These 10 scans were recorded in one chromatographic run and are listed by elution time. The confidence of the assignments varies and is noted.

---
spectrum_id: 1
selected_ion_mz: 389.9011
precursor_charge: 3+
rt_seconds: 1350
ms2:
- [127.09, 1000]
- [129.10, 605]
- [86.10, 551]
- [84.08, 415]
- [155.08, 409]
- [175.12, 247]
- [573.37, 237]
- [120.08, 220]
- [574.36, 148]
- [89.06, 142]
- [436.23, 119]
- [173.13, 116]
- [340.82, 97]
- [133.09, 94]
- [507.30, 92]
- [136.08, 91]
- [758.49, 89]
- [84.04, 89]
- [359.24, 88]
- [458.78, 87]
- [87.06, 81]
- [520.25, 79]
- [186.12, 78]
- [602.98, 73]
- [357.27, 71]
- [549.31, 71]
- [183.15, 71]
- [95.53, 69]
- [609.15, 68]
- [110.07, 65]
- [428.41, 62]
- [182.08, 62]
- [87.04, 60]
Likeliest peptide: GPPGTGKTLIAR
Conf.: secure
Theoretical neutral mass: 1166.6772 Da; Explained intensity: 56%; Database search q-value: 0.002
Annotated peaks:
* 84.08 = K-NH3 immonium
* 86.10 = L/I immonium
* 127.09 = a2
* 155.08 = b2
* 175.12 = y1
* 186.12 = internal GK
* 359.24 = y3
* 458.78 = y9(2+)
* 507.30 = y10(2+)
* 573.37 = y5
* 758.49 = y7

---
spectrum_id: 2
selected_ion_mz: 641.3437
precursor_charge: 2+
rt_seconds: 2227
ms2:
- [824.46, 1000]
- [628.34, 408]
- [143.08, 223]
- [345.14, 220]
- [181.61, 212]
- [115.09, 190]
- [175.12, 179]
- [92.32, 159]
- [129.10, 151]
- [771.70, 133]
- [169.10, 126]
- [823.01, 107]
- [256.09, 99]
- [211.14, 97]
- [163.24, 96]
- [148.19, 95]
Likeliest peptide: AASDLPVPAEGVR
Conf.: probable
Theoretical neutral mass: 1280.6725 Da; Explained intensity: 70%; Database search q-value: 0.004
Annotated peaks:
* 115.09 = a2
* 143.08 = b2
* 169.10 = internal PA
* 175.12 = y1
* 211.14 = internal LP
* 345.14 = b4
* 628.34 = y6
* 824.46 = y8

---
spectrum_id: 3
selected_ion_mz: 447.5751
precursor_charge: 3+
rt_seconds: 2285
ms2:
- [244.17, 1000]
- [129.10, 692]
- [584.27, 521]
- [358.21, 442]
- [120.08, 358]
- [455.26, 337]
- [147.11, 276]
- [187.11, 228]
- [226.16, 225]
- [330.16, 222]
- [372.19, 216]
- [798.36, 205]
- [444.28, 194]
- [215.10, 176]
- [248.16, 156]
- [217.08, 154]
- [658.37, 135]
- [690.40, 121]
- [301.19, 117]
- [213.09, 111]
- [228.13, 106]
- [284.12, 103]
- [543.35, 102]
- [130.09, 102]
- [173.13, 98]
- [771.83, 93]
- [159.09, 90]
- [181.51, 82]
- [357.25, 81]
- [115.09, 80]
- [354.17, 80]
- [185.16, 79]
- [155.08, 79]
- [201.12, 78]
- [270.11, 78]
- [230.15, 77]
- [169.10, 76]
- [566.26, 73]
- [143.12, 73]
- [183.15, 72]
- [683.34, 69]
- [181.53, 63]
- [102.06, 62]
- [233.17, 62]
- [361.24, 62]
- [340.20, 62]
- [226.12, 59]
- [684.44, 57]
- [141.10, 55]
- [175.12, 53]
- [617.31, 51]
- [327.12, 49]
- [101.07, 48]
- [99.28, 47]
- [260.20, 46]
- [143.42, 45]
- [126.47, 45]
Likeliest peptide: KGEGPDVDVSLPK
Conf.: secure
Theoretical neutral mass: 1339.6983 Da; Explained intensity: 51%; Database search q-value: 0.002
Annotated peaks:
* 102.06 = E immonium
* 129.10 = y1-H2O
* 130.09 = y1-NH3
* 147.11 = y1
* 169.10 = b2-NH3
* 226.12 = b5-H2O(2+)
* 226.16 = y2-H2O
* 244.17 = y2
* 270.11 = internal GPD
* 284.12 = b6-NH3(2+)
* 354.17 = b4-H2O
* 357.25 = y3
* 372.19 = b4
* 444.28 = y4
* 543.35 = y5
* 566.26 = b6-H2O
* 584.27 = b6
* 658.37 = y6
* 683.34 = b7
* 798.36 = b8

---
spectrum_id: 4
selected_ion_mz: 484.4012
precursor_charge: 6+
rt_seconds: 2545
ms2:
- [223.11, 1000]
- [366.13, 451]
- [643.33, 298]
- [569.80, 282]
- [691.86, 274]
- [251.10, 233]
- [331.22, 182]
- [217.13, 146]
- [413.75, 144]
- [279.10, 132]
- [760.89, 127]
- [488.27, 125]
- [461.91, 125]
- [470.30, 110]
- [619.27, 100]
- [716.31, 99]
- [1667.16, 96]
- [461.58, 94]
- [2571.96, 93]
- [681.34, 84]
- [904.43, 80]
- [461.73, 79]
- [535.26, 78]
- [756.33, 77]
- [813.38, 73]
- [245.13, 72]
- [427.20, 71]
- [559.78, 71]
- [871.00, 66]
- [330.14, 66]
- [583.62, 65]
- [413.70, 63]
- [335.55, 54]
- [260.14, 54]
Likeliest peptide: unknown

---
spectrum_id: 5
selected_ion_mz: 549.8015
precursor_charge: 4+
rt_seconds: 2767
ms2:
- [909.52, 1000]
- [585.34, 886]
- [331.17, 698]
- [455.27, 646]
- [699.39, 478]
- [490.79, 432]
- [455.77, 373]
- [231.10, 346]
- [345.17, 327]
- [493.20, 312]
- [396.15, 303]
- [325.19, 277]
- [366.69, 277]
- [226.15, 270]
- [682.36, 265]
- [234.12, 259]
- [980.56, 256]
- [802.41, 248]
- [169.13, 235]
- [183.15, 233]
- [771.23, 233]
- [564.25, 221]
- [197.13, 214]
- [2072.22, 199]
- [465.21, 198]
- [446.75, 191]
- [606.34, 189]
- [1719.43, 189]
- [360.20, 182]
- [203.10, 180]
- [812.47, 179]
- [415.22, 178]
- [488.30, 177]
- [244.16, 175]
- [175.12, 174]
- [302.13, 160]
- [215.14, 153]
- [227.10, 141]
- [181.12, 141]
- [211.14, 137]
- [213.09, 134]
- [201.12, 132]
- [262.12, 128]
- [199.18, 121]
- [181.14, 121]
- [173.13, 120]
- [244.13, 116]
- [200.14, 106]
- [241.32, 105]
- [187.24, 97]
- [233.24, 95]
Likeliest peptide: APEEHPVLLTEAPLNPKANR
Conf.: probable
Theoretical neutral mass: 2195.1699 Da; Explained intensity: 49%; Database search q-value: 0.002
Annotated peaks:
* 175.12 = y1
* 302.13 = internal TEA
* 325.19 = internal PLN
* 360.20 = y3
* 396.15 = internal EEH
* 415.22 = internal LTEA
* 446.75 = y8-NH3(2+)
* 455.27 = y8(2+)
* 488.30 = y4
* 490.79 = y9(2+)
* 493.20 = internal PEEH
* 564.25 = b5
* 585.34 = y5
* 682.36 = y6-NH3
* 699.39 = y6
* 812.47 = y7
* 909.52 = y8
* 980.56 = y9

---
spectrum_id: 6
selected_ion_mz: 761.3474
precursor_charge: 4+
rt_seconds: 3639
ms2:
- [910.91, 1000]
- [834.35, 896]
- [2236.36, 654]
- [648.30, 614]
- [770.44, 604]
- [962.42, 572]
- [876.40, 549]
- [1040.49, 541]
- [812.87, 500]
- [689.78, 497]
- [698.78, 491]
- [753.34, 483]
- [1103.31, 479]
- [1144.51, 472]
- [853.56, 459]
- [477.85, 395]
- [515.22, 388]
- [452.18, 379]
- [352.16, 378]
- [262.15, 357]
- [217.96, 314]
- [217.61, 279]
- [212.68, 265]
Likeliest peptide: EYGSC[+57.0215]SRHYQQLLQSLEQGEQEESR with an M+1 precursor
Conf.: uncertain
Annotated peaks:
* 262.15 = y2
* 648.30 = y5
* 689.78 = b11-H2O(2+)
* 698.78 = b11(2+)
* 834.35 = y7
* 910.91 = b15-NH3(2+)
* 962.42 = y8
* 1040.49 = b17(2+)

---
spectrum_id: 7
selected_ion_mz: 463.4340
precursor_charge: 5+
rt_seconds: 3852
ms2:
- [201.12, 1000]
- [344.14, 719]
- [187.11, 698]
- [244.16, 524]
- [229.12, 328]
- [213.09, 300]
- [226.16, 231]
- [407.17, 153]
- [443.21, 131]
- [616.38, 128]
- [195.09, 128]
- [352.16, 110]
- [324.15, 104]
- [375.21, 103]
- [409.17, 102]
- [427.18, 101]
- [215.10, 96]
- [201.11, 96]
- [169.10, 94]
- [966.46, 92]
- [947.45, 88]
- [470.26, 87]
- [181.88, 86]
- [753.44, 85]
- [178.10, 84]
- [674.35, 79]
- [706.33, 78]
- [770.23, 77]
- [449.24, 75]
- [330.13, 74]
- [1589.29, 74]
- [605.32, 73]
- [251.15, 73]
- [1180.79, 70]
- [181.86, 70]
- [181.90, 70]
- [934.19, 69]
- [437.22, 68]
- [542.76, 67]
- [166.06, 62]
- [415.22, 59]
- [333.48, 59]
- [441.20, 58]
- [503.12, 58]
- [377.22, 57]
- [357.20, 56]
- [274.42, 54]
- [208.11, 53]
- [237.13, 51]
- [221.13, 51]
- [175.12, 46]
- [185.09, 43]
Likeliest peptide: DIDVPDVDVHGPDWHLKMPK
Conf.: probable
Theoretical neutral mass: 2312.1260 Da; Explained intensity: 74%; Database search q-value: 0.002
Annotated peaks:
* 185.09 = internal PD-CO
* 187.11 = internal DV-CO
* 195.09 = internal HG
* 201.12 = a2
* 213.09 = internal PD
* 215.10 = internal DV
* 226.16 = y2-H2O
* 229.12 = b2
* 237.13 = internal VH
* 244.16 = y2
* 251.15 = internal HL
* 324.15 = internal WH
* 330.13 = internal DVD
* 344.14 = b3
* 352.16 = internal DVH
* 357.20 = y3-H2O
* 375.21 = y3
* 377.22 = y6(2+)
* 407.17 = internal HGPD
* 427.18 = internal DVPD
* 443.21 = b4
* 449.24 = y11(3+)
* 470.26 = y7(2+)
* 616.38 = y5
* 753.44 = y6

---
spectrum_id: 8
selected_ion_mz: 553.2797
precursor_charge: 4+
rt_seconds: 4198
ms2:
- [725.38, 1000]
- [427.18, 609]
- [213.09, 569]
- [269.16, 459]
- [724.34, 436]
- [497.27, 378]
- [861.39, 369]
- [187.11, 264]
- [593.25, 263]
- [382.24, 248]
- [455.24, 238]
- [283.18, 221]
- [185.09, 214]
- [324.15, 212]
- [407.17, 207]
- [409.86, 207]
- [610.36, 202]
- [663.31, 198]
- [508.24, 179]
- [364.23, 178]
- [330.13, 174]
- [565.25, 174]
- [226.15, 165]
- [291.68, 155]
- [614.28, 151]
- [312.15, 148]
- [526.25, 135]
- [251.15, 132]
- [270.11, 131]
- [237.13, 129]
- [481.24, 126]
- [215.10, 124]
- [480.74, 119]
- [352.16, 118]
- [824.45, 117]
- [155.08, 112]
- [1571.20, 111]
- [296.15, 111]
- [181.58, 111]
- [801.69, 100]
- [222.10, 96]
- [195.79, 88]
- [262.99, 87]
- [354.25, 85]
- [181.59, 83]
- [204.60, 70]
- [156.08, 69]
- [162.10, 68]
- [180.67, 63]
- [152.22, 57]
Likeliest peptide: GPKVDIDVPDVDVHGPDWHL
Conf.: secure
Theoretical neutral mass: 2209.0804 Da; Explained intensity: 77%; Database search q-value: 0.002
Annotated peaks:
* 155.08 = b2
* 185.09 = internal PD-CO
* 187.11 = internal VD-CO
* 213.09 = internal PD
* 215.10 = internal VD
* 226.15 = internal PK
* 237.13 = internal VH
* 251.15 = y2-H2O
* 269.16 = y2
* 270.11 = internal GPD
* 283.18 = b3
* 312.15 = internal DVP
* 324.15 = internal WH
* 330.13 = internal DVD
* 352.16 = internal DVH
* 364.23 = b4-H2O
* 382.24 = b4
* 407.17 = internal HGPD
* 427.18 = internal DVPD
* 455.24 = y3
* 480.74 = y8(2+)
* 481.24 = y8(2+) M+1
* 497.27 = b5
* 526.25 = internal PDVDV
* 610.36 = b6
* 663.31 = internal PDVDVH
* 724.34 = y6
* 725.38 = b7
* 824.45 = b8
* 861.39 = y7

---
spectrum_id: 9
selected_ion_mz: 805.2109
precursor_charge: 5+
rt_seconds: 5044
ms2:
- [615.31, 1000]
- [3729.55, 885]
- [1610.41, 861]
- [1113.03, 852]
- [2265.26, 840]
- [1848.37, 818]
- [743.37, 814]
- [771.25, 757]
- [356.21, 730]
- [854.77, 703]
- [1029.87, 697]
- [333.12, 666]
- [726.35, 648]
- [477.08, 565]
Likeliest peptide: ELLLPNWQGSGSHGLTIAQRDDGVFVQEVMQNSPAAR with an M+1 precursor
Conf.: uncertain
Annotated peaks:
* 356.21 = b3
* 615.31 = y6
* 726.35 = y7-NH3
* 743.37 = y7

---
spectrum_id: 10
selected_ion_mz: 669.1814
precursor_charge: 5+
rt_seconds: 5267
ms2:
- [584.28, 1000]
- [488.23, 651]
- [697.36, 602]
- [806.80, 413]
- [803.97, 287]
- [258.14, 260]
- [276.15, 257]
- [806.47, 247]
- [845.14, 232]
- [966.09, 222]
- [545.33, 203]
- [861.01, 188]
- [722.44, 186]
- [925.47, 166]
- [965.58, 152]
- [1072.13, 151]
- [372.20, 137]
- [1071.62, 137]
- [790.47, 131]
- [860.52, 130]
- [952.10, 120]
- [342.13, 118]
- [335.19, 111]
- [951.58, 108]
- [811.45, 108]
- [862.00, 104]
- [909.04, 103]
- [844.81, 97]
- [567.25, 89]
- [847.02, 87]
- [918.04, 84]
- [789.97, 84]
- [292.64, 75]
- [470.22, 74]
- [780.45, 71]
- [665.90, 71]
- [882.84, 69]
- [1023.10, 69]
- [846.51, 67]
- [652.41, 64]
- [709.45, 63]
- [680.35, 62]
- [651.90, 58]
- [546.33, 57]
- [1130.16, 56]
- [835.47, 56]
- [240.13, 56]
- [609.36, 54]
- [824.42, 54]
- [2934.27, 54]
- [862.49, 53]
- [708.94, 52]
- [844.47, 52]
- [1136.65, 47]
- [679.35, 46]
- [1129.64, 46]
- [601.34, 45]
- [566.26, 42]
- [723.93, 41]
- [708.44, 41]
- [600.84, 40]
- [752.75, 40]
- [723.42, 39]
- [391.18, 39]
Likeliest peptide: TNRPDIIDPAILRPGRLDQLIYIPLPDEK
Conf.: probable
Theoretical neutral mass: 3340.8507 Da; Explained intensity: 55%; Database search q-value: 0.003
Annotated peaks:
* 258.14 = y2-H2O
* 276.15 = y2
* 292.64 = b5(2+)
* 342.13 = internal PDE
* 372.20 = b3
* 391.18 = y3
* 470.22 = y4-H2O
* 488.23 = y4
* 566.26 = b5-H2O
* 567.25 = b5-NH3
* 584.28 = b5
* 600.84 = y10(2+)
* 601.34 = y10(2+) M+1
* 679.35 = b6-H2O
* 697.36 = b6
* 806.47 = y21(3+)
* 806.80 = y21(3+) M+1
* 811.45 = y7
* 844.47 = b22(3+)
* 844.81 = y22(3+)
* 845.14 = y22(3+) M+1
* 925.47 = b8

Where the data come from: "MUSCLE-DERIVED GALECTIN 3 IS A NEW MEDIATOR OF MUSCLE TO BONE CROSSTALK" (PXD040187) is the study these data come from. Source organism: Mus musculus. The proteins underwent trypsin digestion. Instrument used: Q Exactive.